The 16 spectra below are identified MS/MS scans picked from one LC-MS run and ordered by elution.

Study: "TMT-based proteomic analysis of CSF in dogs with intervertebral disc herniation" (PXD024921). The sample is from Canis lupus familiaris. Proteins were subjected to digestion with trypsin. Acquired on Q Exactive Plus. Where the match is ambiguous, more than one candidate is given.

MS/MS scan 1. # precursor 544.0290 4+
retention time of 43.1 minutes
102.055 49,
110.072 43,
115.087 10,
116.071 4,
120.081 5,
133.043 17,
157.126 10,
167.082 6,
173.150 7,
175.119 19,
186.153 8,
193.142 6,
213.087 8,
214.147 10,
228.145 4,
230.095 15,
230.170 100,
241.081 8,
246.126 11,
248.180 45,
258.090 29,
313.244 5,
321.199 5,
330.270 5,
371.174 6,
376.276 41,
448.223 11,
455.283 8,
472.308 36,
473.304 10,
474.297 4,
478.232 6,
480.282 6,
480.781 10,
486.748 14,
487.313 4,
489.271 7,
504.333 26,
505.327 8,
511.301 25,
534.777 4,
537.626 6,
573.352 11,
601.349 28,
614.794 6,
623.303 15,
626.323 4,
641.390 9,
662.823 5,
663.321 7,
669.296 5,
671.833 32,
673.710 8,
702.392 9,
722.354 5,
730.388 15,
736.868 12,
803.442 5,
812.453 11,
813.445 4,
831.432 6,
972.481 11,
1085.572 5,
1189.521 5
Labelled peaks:
376.276 → y1
504.333 → y2
641.390 → y3
321.199 → y3^2+
812.453 → y5
972.481 → y6
486.748 → y6^2+
1085.572 → y7
623.303 → y8^2+
671.833 → y9^2+
448.223 → y9^3+
722.354 → y10^2+
472.308 → b2
601.349 → b3
730.388 → b4
831.432 → b5
487.313 → y2-NH3
478.232 → y6-NH3^2+
534.777 → y7-NH3^2+
614.794 → y8-NH3^2+
663.321 → y9-NH3^2+
455.283 → b2-NH3
228.145 → b2-NH3^2+
330.270 → a1
573.352 → a3
702.392 → a4
803.442 → a5
230.095 → internal PC[+57.0215]-CO
258.090 → internal PC[+57.0215]
371.174 → internal PC[+57.0215]I
102.055 → Imm-E
110.072 → Imm-H
133.043 → Imm-C(cam)
230.170 → cleaved tag
Peptide candidates:
* K[+229.1629]NEETPC[+57.0215]IC[+57.0215]GNHQK[+229.1629]	confident, 99%
Modified residues: a TMT 6/10/11-plex tag on K1, carbamidomethylation on C7, carbamidomethylation on C9 and a TMT 6/10/11-plex tag on K14 | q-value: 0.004 | Residues whose order the peaks leave open: K1-N2, G10-N11

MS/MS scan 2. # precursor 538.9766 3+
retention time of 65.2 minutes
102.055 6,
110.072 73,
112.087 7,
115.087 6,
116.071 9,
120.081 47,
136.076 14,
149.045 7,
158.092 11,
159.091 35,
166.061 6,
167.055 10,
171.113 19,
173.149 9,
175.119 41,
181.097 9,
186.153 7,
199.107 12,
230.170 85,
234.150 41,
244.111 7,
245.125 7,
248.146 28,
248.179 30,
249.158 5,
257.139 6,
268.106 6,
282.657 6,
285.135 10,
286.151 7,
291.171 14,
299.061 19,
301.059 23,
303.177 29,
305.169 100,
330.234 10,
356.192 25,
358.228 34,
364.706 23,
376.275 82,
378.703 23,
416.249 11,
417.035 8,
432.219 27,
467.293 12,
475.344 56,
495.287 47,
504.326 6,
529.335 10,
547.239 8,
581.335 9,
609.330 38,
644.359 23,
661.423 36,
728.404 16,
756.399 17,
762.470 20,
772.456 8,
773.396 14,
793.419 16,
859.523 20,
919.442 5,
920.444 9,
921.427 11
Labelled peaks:
376.275 → y1
475.344 → y2
661.423 → y3
762.470 → y4
859.523 → y5
358.228 → b1
495.287 → b2
248.146 → b2^2+
609.330 → b3
305.169 → b3^2+
756.399 → b4
378.703 → b4^2+
330.234 → a1
467.293 → a2
581.335 → a3
728.404 → a4
171.113 → internal PT-CO
181.097 → internal PT-H2O
199.107 → internal PT
110.072 → Imm-H
120.081 → Imm-F
159.091 → Imm-W
230.170 → cleaved tag
Peptide candidates:
* [+229.1629]-QHNFPTWVK[+229.1629]	confident, 99%
Modified residues: a TMT 6/10/11-plex tag on the N-terminus and a TMT 6/10/11-plex tag on K9 | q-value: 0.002 | Termini: one end was not made by the enzyme | Residues whose order the peaks leave open: none

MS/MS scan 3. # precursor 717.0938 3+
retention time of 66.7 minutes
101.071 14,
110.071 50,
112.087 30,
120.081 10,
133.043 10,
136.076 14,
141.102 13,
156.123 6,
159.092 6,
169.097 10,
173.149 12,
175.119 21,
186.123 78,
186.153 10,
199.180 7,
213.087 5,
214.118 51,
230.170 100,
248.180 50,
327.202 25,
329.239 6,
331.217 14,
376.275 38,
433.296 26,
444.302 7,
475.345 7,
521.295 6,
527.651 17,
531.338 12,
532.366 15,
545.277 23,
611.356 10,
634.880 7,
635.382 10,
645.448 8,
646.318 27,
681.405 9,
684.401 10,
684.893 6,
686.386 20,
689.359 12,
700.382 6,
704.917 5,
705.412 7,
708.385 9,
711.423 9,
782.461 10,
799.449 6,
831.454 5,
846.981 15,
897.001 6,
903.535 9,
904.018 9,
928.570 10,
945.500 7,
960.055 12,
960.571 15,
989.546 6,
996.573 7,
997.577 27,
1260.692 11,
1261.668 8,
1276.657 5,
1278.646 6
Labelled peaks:
376.275 → y1
433.296 → y2
532.366 → y3
645.448 → y4
928.570 → y7
634.880 → y10^2+
214.118 → b2
327.202 → b3
611.356 → b11^2+
782.461 → y13-NH3^2+
846.981 → y14-NH3^2+
708.385 → b7-NH3
186.123 → a2
711.423 → prec-NH3^3+
112.087 → Imm-R-NH3
230.170 → cleaved tag
635.382 → y10^2+ iso1
Peptide candidates:
* NVLLEGVRPSRPDALVGK[+229.1629]	fairly confident, 90%
Modified residues: a TMT 6/10/11-plex tag on K18 | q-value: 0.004 | Residues whose order the peaks leave open: N1-V2, L4-R8, P9-R11, P12-A14

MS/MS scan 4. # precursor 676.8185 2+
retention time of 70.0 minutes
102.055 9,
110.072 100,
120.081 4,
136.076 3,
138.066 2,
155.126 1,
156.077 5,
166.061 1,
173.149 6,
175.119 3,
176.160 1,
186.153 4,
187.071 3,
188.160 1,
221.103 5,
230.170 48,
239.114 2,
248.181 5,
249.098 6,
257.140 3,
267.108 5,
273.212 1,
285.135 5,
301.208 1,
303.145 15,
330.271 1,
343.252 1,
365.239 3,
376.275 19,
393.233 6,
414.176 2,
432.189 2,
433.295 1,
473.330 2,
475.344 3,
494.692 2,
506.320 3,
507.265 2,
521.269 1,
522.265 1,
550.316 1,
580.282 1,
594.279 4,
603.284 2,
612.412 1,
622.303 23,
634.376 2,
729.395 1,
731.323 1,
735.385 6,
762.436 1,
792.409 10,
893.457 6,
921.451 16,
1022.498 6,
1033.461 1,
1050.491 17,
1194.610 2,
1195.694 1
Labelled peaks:
303.145 → y2
432.189 → y3
393.233 → b1
622.303 → b3
735.385 → b4
792.409 → b5
921.451 → b6
1050.491 → b7
594.279 → b8^2+
285.135 → y2-H2O
414.176 → y3-H2O
1033.461 → b7-NH3
365.239 → a1
893.457 → a6
1022.498 → a7
187.071 → internal GE
239.114 → internal EH-CO
249.098 → internal EH-H2O
267.108 → internal EH
102.055 → Imm-E
110.072 → Imm-H
120.081 → Imm-F
136.076 → Imm-Y
230.170 → cleaved tag
Peptide candidates:
* [+229.1629]-YNDLGEEHF	confident, 99%
Modified residues: a TMT 6/10/11-plex tag on the N-terminus | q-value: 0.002 | Termini: one end was not made by the enzyme | Residues whose order the peaks leave open: N2-D3

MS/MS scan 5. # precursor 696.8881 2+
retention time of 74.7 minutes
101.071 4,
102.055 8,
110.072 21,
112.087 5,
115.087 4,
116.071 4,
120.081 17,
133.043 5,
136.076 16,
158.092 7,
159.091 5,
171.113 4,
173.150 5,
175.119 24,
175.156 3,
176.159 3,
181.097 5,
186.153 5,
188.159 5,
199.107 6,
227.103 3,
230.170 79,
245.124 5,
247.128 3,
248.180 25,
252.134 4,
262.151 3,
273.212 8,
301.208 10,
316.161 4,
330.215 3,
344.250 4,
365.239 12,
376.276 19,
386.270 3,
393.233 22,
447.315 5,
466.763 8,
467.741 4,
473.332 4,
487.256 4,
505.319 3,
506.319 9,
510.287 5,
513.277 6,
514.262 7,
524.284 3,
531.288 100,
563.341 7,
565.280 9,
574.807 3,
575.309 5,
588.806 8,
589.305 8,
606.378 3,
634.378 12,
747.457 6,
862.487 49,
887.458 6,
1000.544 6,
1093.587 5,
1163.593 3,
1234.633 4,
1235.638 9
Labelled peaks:
175.119 → y1
262.151 → y2
531.288 → y5
887.458 → y9
1000.544 → y10
393.233 → b1
506.319 → b2
563.341 → b3
634.378 → b4
747.457 → b5
862.487 → b6
158.092 → y1-NH3
245.124 → y2-NH3
316.161 → y3-NH3
513.277 → y5-H2O
514.262 → y5-NH3
365.239 → a1
606.378 → a4
171.113 → internal LG
181.097 → internal PT-H2O
199.107 → internal PT
112.087 → Imm-R-NH3
136.076 → Imm-Y
230.170 → cleaved tag
Peptide candidates:
* [+229.1629]-YLGALDPTASR	confident, 99%
Modified residues: a TMT 6/10/11-plex tag on the N-terminus | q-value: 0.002 | Termini: one end was not made by the enzyme | Residues whose order the peaks leave open: P7-A9

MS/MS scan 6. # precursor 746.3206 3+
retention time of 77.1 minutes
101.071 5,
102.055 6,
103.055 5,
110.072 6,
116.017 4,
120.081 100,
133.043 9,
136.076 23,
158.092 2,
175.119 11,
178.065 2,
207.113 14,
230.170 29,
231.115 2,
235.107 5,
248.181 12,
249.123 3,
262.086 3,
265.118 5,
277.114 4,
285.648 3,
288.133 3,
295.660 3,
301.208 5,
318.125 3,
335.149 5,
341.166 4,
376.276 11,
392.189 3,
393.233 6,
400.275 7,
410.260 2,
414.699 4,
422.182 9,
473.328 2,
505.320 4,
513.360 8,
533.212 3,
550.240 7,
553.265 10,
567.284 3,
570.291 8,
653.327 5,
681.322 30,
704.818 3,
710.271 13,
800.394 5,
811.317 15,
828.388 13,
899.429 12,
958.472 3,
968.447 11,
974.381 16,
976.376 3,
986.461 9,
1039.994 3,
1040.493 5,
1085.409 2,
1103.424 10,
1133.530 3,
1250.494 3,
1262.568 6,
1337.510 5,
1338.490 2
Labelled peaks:
175.119 → y1
335.149 → y2
422.182 → y3
550.240 → y4
710.271 → y5
811.317 → y6
974.381 → y7
1103.424 → y8
1250.494 → y9
393.233 → b1
553.265 → b2
681.322 → b3
828.388 → b4
899.429 → b5
986.461 → b6
1133.530 → b7
1262.568 → b8
158.092 → y1-NH3
318.125 → y2-NH3
533.212 → y4-NH3
1085.409 → y8-H2O
968.447 → b6-H2O
653.327 → a3
800.394 → a4
207.113 → internal SF-CO
235.107 → internal SF
262.086 → internal TC[+57.0215]
265.118 → internal YT
101.071 → Imm-Q
102.055 → Imm-E
120.081 → Imm-F
133.043 → Imm-C(cam)
136.076 → Imm-Y
230.170 → cleaved tag
Peptide candidates:
* [+229.1629]-YC[+57.0215]QFASFEYTC[+57.0215]QSC[+57.0215]R as its M+1 isotope	confident, 99%
Modified residues: a TMT 6/10/11-plex tag on the N-terminus, carbamidomethylation on C2, carbamidomethylation on C11 and carbamidomethylation on C14 | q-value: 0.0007 | Residues whose order the peaks leave open: none

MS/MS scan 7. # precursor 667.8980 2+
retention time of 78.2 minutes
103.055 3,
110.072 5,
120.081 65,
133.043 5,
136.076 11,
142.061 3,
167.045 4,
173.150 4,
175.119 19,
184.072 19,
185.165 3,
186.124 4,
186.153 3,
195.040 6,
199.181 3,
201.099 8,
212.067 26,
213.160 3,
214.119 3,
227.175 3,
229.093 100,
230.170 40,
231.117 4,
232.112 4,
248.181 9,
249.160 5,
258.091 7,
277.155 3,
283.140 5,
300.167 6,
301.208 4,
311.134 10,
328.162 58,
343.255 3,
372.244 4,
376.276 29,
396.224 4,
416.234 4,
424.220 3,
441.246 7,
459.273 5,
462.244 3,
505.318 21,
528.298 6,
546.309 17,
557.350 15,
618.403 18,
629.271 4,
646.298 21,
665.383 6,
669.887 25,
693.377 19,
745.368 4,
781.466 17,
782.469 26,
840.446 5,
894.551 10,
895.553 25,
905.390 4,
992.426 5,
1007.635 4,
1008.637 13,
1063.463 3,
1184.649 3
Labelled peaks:
376.276 → y1
505.318 → y2
618.403 → y3
781.466 → y4
894.551 → y5
1007.635 → y6
229.093 → b2
328.162 → b3
441.246 → b4
212.067 → b2-NH3
311.134 → b3-NH3
424.220 → b4-NH3
201.099 → a2
300.167 → a3
185.165 → internal VI-CO
186.124 → internal NV-CO
199.181 → internal IL-CO
213.160 → internal VI
214.119 → internal NV
227.175 → internal IL
249.160 → internal LY-CO
277.155 → internal LY
136.076 → Imm-Y
230.170 → cleaved tag
Peptide candidates:
* NNVILYLEK[+229.1629]	confident, 99%
Modified residues: a TMT 6/10/11-plex tag on K9 | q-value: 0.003 | Residues whose order the peaks leave open: none

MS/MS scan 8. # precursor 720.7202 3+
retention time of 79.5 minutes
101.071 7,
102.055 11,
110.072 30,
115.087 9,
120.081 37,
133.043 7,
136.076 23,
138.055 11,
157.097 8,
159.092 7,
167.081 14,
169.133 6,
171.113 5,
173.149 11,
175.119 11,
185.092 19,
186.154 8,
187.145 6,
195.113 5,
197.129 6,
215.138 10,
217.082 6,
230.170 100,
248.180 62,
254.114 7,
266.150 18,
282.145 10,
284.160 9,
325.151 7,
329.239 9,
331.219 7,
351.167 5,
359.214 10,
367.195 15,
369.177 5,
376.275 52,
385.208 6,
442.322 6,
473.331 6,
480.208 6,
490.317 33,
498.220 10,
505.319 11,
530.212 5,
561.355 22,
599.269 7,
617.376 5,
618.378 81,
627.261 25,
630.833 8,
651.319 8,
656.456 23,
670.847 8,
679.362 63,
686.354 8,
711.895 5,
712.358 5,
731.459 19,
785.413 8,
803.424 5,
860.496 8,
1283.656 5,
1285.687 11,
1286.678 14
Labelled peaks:
376.275 → y1
490.317 → y2
561.355 → y3
618.378 → y4
731.459 → y5
860.496 → y6
630.833 → y10^2+
679.362 → y11^2+
803.424 → b8
670.847 → y11-NH3^2+
325.151 → b4-H2O
785.413 → b8-H2O
266.150 → internal PSV-H2O
282.145 → internal PPS
284.160 → internal PSV
369.177 → internal PPSS
385.208 → internal PSVT
498.220 → internal PPSSE
530.212 → internal PSSEE
627.261 → internal PPSSEE
102.055 → Imm-E
120.081 → Imm-F
230.170 → cleaved tag
Peptide candidates:
* ASPSVTLFPPSSEELGANK[+229.1629]	fairly confident, 90%
Modified residues: a TMT 6/10/11-plex tag on K19 | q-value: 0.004 | Residues whose order the peaks leave open: A1-F8, P10-E13

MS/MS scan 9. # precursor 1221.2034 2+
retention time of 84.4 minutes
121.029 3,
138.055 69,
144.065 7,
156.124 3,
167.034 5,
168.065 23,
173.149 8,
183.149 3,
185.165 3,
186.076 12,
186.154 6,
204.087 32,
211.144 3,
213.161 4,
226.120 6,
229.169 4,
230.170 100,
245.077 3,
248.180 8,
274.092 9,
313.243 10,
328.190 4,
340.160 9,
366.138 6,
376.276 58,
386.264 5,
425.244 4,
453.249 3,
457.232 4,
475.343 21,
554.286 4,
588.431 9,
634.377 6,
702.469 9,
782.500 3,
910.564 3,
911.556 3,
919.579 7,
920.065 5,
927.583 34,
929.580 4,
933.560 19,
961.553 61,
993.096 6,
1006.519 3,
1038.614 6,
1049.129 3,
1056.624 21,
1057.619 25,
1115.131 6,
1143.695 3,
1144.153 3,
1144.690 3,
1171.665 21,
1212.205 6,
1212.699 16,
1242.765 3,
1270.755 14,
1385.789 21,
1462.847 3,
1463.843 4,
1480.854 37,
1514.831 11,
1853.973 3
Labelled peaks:
376.276 → y1
475.343 → y2
588.431 → y3
702.469 → y4
927.583 → y6
1056.624 → y7
1171.665 → y8
1480.854 → y11
919.579 → y12^2+
993.096 → y13^2+
1057.619 → y14^2+
1115.131 → y15^2+
213.161 → b2
328.190 → b3
457.232 → b4
961.553 → b6
1270.755 → b9
1385.789 → b10
1514.831 → b11
1853.973 → b14
910.564 → y6-NH3
1038.614 → y7-H2O
1462.847 → y11-H2O
1463.843 → y11-NH3
185.165 → a2
933.560 → a6
1242.765 → a9
1212.205 → prec-H2O^2+
1212.699 → prec-NH3^2+
183.149 → internal PL-CO
211.144 → internal PL
226.120 → internal PQ
245.077 → internal DE
340.160 → internal PQN
453.249 → internal PQNL
554.286 → internal PLVDE
634.377 → internal EFK[+229.1629]
230.170 → cleaved tag
Peptide candidates:
* VLDEFK[+229.1629]PLVDEPQNLVK[+229.1629]	confident, 99%
Modified residues: a TMT 6/10/11-plex tag on K6 and a TMT 6/10/11-plex tag on K17 | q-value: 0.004 | Residues whose order the peaks leave open: V1-L2, P7-V9, P12-Q13

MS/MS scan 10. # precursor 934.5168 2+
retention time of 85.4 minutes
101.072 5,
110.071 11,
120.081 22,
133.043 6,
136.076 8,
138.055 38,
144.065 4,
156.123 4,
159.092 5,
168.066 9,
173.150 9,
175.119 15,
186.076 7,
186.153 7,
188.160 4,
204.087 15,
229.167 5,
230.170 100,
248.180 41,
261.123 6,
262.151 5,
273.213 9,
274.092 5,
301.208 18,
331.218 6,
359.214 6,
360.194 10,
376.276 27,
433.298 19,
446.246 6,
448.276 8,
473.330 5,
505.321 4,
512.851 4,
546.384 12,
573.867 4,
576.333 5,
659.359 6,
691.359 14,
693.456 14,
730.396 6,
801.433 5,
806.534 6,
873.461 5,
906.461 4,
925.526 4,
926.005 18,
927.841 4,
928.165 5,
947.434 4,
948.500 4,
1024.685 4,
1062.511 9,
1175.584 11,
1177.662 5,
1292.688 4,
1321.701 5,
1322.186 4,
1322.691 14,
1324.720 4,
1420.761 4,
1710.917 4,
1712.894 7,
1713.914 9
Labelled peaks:
376.276 → y1
433.298 → y2
546.384 → y3
693.456 → y4
806.534 → y5
1177.662 → y8
1292.688 → y9
1420.761 → y10
301.208 → b1
448.276 → b2
576.333 → b3
691.359 → b4
1062.511 → b7
1175.584 → b8
273.213 → a1
925.526 → prec-H2O^2+
926.005 → prec-NH3^2+
101.072 → Imm-Q
120.081 → Imm-F
230.170 → cleaved tag
Peptide candidates:
* [+229.1629]-AFQDNEQLFLGK[+229.1629]	confident, 99%
Modified residues: a TMT 6/10/11-plex tag on the N-terminus and a TMT 6/10/11-plex tag on K12 | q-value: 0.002 | Termini: one end was not made by the enzyme | Residues whose order the peaks leave open: N5-Q7

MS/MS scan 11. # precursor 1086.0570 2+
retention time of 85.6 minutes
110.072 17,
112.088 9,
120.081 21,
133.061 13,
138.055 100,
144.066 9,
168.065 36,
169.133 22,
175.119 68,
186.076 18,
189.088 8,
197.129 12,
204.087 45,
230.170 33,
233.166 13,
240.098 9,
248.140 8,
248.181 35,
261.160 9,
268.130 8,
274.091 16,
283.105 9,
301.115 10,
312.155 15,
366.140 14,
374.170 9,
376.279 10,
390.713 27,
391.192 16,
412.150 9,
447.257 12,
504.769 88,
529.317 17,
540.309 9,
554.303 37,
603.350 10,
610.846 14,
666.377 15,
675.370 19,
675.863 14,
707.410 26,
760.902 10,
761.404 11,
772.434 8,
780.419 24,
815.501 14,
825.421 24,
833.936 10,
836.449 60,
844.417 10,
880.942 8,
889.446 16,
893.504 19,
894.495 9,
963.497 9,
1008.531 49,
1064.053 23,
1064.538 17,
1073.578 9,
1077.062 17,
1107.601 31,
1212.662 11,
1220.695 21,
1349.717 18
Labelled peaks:
175.119 → y1
391.192 → y3
603.350 → y5
815.501 → y7
1073.578 → y9
707.410 → y12^2+
836.449 → y14^2+
189.088 → b2
374.170 → y3-NH3
1212.662 → y10-NH3
268.130 → b3-H2O
1077.062 → prec-H2O^2+
112.088 → Imm-R-NH3
Peptide candidates:
* TSPVDEEALREELVLVSER	fairly confident, 85%
* other	doubtful, 15%
Modified residues: none | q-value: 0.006 | Residues whose order the peaks leave open: T1-S2, P3-D5, A8-R10, L13-V14, L15-V16, S17-E18

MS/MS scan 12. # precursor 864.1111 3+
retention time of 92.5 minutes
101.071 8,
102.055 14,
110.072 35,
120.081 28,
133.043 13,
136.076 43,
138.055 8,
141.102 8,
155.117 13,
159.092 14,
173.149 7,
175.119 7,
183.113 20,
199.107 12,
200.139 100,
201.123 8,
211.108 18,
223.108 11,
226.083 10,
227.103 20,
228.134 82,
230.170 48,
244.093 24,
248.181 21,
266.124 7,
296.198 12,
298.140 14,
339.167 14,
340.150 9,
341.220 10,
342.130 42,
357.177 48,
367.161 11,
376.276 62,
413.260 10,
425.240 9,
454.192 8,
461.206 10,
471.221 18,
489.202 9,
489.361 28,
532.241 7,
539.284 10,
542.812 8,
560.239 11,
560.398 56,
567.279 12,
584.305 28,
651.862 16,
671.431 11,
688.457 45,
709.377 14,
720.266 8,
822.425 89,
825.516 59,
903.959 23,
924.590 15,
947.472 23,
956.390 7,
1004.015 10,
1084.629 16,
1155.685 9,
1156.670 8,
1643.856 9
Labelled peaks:
376.276 → y1
489.361 → y2
560.398 → y3
688.457 → y4
825.516 → y5
413.260 → y5^2+
924.590 → y6
542.812 → y7^2+
651.862 → y9^2+
709.377 → y10^2+
1643.856 → y12
822.425 → y12^2+
903.959 → y13^2+
1004.015 → y15^2+
228.134 → b2
357.177 → b3
471.221 → b4
584.305 → b5
671.431 → y4-NH3
211.108 → b2-NH3
339.167 → b3-H2O
340.150 → b3-NH3
454.192 → b4-NH3
567.279 → b5-NH3
200.139 → a2
183.113 → internal LS-H2O
199.107 → internal PE-CO
201.123 → internal LS
226.083 → internal EN-H2O
227.103 → internal PE
244.093 → internal EN
266.124 → internal HQ
341.220 → internal NLL
342.130 → internal PED
489.202 → internal PEDF
560.239 → internal PEDFA
720.266 → internal PEDFAC[+57.0215]
101.071 → Imm-Q
102.055 → Imm-E
110.072 → Imm-H
120.081 → Imm-F
133.043 → Imm-C(cam)
136.076 → Imm-Y
230.170 → cleaved tag
Peptide candidates:
* NLENLLSYPEDFAC[+57.0215]VHQALK[+229.1629]	confident, 99%
Modified residues: carbamidomethylation on C14 and a TMT 6/10/11-plex tag on K20 | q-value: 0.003 | Residues whose order the peaks leave open: N1-L2, L6-S7, P9-E10, F12-A13

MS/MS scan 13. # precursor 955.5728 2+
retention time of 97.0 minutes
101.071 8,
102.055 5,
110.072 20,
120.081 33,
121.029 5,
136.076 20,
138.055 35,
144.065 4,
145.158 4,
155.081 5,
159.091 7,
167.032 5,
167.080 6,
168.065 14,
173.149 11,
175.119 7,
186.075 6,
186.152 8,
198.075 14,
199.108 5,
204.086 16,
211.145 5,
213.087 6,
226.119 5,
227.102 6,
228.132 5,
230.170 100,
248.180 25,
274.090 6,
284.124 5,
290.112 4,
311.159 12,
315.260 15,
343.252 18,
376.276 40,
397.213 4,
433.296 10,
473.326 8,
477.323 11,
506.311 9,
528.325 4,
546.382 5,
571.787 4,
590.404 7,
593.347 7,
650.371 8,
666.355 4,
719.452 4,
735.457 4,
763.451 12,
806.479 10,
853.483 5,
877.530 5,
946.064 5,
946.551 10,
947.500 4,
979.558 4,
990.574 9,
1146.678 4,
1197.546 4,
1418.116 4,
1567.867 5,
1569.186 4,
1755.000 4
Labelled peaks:
376.276 → y1
477.323 → y2
590.404 → y3
719.452 → y4
806.479 → y5
1146.678 → y8
343.252 → b1
506.311 → b2
593.347 → b3
650.371 → b4
763.451 → b5
990.574 → b7
315.260 → a1
735.457 → a5
946.064 → prec-H2O^2+
946.551 → prec-NH3^2+
102.055 → Imm-E
136.076 → Imm-Y
230.170 → cleaved tag
Peptide candidates:
* [+229.1629]-IYSGILNLSEITK[+229.1629] as its M+1 isotope	confident, 99%
Modified residues: a TMT 6/10/11-plex tag on the N-terminus and a TMT 6/10/11-plex tag on K13 | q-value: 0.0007 | Residues whose order the peaks leave open: L6-N7

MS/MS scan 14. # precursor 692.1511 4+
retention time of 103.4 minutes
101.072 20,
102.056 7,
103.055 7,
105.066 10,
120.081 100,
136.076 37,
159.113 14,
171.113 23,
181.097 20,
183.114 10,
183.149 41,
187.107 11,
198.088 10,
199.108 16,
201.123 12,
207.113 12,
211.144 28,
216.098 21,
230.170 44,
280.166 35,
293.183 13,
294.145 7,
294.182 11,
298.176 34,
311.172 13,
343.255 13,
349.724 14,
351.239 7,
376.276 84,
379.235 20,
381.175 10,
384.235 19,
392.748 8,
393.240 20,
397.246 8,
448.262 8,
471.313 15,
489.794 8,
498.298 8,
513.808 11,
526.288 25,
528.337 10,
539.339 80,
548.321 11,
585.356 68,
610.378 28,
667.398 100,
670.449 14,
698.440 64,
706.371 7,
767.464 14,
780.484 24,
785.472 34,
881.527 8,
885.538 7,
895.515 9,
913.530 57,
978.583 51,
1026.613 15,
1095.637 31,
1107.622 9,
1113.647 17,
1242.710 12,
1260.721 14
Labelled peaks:
376.276 → y1
539.339 → y2
610.378 → y3
667.398 → y4
780.484 → y5
881.527 → y6
978.583 → y7
489.794 → y7^2+
1107.622 → y8
343.255 → b1
471.313 → b2
528.337 → b3
585.356 → b4
698.440 → b5
785.472 → b6
913.530 → b7
1026.613 → b8
1113.647 → b9
1260.721 → b10
767.464 → b6-H2O
895.515 → b7-H2O
1095.637 → b9-H2O
1242.710 → b10-H2O
670.449 → a5
885.538 → a7
159.113 → internal SV-CO
171.113 → internal GL
181.097 → internal PT-H2O
183.114 → internal LS-H2O
183.149 → internal PL-CO
187.107 → internal SV
198.088 → internal SQ-H2O
199.108 → internal PT
201.123 → internal LS
211.144 → internal PL
216.098 → internal SQ
280.166 → internal PLS-H2O
298.176 → internal PLS
397.246 → internal PLSV
526.288 → internal PLSVE
101.072 → Imm-Q
102.056 → Imm-E
120.081 → Imm-F
136.076 → Imm-Y
230.170 → cleaved tag
Peptide candidates:
* [+229.1629]-LQGGLSQLSFPLSVEPTLGAYK[+229.1629] as its M+2 isotope	confident, 99%
Modified residues: a TMT 6/10/11-plex tag on the N-terminus and a TMT 6/10/11-plex tag on K22 | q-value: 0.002 | Residues whose order the peaks leave open: P11-V14

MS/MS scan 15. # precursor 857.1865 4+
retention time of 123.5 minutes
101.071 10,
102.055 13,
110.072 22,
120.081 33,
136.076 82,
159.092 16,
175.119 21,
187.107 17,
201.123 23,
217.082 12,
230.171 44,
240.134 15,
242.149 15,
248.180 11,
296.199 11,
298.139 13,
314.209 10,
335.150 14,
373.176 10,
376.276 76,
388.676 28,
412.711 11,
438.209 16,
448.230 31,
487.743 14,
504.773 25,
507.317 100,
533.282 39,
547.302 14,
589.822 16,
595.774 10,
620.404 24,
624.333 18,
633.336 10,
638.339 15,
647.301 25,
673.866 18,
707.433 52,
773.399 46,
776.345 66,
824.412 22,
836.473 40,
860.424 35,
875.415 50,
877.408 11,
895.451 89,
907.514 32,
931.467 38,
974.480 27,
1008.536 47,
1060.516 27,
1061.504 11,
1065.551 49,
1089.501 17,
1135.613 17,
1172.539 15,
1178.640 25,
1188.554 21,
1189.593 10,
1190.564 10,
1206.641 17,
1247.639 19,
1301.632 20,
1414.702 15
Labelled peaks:
175.119 → y1
335.150 → y2
547.302 → y4
773.399 → y6
860.424 → y7
931.467 → y8
1060.516 → y9
1188.554 → y10
1301.632 → y11
647.301 → b3
776.345 → b4
875.415 → b5
974.480 → b6
1089.501 → b7
1190.564 → b8
1172.539 → b8-H2O
296.199 → internal SIL-H2O
314.209 → internal SIL
101.071 → Imm-Q
102.055 → Imm-E
136.076 → Imm-Y
230.171 → cleaved tag
Peptide candidates:
* [+229.1629]-EC[+57.0215]QEVVDTYGSSILSILLQEASPELVC[+57.0215]R as its M+1 isotope	confident, 99%
Modified residues: a TMT 6/10/11-plex tag on the N-terminus, carbamidomethylation on C2 and carbamidomethylation on C27 | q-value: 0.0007 | Residues whose order the peaks leave open: E1-Q3, Y9-L17, P23-E24, L25-V26

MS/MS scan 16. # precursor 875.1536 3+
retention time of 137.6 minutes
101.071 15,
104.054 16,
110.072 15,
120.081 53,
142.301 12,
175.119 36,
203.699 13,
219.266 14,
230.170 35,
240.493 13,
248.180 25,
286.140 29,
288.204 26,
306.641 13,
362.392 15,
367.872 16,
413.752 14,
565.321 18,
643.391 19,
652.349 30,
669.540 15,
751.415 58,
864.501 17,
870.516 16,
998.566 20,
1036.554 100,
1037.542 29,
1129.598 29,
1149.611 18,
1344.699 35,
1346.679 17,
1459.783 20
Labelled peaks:
175.119 → y1
288.204 → y2
643.391 → y5
870.516 → y7
998.566 → y8
565.321 → b3
652.349 → b4
751.415 → b5
864.501 → b6
1036.554 → b8
1459.783 → b13-H2O
286.140 → internal LGD
101.071 → Imm-Q
104.054 → Imm-M
230.170 → cleaved tag
Peptide candidates:
* [+229.1629]-ATYSVLGDILGSAM[+15.9949]QNLQNLLR as its M+1 isotope	fairly confident, 90%
Modified residues: a TMT 6/10/11-plex tag on the N-terminus and oxidation on M14 | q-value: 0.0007 | Residues whose order the peaks leave open: A1-Y3, G7-D8, I9-M14, N16-L17, Q18-L20